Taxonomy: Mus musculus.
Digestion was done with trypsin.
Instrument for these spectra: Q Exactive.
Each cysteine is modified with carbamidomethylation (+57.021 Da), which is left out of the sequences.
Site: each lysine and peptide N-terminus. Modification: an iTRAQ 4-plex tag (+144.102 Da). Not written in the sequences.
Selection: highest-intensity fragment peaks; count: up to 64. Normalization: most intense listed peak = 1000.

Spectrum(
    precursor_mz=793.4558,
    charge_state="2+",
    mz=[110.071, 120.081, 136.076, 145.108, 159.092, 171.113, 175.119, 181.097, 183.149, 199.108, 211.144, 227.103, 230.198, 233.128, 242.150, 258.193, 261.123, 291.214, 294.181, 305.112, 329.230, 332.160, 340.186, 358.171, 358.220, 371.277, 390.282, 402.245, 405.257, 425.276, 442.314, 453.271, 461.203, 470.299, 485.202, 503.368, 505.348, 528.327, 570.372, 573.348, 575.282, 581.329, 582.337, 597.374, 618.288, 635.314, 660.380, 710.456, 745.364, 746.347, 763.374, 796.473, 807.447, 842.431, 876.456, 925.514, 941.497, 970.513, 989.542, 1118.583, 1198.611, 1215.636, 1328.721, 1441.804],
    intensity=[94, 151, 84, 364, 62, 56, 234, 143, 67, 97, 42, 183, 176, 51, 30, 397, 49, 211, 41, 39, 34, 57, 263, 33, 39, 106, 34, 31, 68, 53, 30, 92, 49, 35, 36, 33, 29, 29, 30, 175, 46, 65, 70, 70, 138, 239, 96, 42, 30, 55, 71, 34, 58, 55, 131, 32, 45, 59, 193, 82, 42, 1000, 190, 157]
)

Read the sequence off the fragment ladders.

At charge 2+, a precursor m/z of 793.4558 gives a neutral mass of 1584.897 Da.

y ladder from the C-terminus, baseline water + proton = 19.018:
y1 175.119: +156.101 = R
y ion 635.314: +460.195 = a gap of unknown composition
y ion 763.374: +128.060 = Q
y ion 876.456: +113.082 = L/I
y ion 989.542: +113.086 = L/I
y ion 1118.583: +129.041 = E
y ion 1215.636: +97.053 = P
y ion 1328.721: +113.085 = L/I
MH+ exceeds the last y ion by 257.18, corresponding to L/I with the terminal +144.10

b series, read from the N-terminus, starting from a proton (1.007):
b1 258.193: +257.186 = L/I with the terminal +144.10
b2 371.277: +113.084 = L/I
b4 597.374: +226.097 = possibly E + P (order not shown)
b5 710.456: +113.082 = L/I

Result: LLPELLQ[460.195 Da]R, incomplete where a mass is shown. I and L are not distinguished.

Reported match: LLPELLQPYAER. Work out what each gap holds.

Gap 460.195 -> PYAE (460.196)
Whole peptide: calculated 1584.900 Da, measured 1584.897.

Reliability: 99%
Fragment assignments:
imm(Y) 136.076
intact tag 145.108
y1 175.119
internal LP-CO 183.149
internal PE-CO 199.108
internal LP 211.144
internal PE 227.103
a1 230.198
internal PY-CO 233.128
internal LQ 242.150
b1 258.193
internal PY 261.123
internal PYA 332.160
internal LPE 340.186
y3-NH3 358.171
b2 371.277
internal LPEL 453.271
internal PYAE 461.203
internal PELLQ 581.329
b4 597.374
y5-NH3 618.288
y5 635.314
b5 710.456
y6-H2O 745.364
y6-NH3 746.347
y6 763.374
y7 876.456
y8 989.542
y9 1118.583
y10-NH3 1198.611
y10 1215.636
y11 1328.721